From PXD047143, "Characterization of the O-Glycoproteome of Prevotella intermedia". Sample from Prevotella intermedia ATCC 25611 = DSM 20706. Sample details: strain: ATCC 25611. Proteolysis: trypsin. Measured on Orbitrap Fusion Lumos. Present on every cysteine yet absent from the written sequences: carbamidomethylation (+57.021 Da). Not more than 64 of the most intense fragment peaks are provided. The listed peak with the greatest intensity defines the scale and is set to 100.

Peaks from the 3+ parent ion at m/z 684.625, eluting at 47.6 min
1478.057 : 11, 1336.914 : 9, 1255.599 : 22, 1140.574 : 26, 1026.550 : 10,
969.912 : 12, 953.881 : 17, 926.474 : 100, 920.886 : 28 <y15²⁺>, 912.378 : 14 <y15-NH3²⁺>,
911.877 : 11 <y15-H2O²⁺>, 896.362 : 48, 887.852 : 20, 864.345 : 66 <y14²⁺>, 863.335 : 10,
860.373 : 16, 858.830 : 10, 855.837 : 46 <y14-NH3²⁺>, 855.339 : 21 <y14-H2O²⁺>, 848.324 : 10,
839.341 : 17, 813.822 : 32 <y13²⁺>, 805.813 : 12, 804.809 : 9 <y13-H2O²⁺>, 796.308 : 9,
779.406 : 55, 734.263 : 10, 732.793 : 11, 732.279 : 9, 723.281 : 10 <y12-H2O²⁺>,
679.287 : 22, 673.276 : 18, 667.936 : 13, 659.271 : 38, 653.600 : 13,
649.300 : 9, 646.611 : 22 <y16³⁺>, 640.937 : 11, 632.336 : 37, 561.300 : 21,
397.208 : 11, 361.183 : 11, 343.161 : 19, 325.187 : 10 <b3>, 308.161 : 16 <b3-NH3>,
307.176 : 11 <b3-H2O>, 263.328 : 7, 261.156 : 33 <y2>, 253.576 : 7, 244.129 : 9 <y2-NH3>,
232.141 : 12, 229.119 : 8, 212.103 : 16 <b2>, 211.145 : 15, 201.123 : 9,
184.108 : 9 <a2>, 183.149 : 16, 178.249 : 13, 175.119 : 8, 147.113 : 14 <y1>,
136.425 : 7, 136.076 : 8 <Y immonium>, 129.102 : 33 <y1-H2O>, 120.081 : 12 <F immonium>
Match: NPLTYIANWNGSFCDNK plus a calcium ion in place of two protons (+37.947 Da), site not determined
P(correct): 40%
Measured neutral mass: 2050.853 Da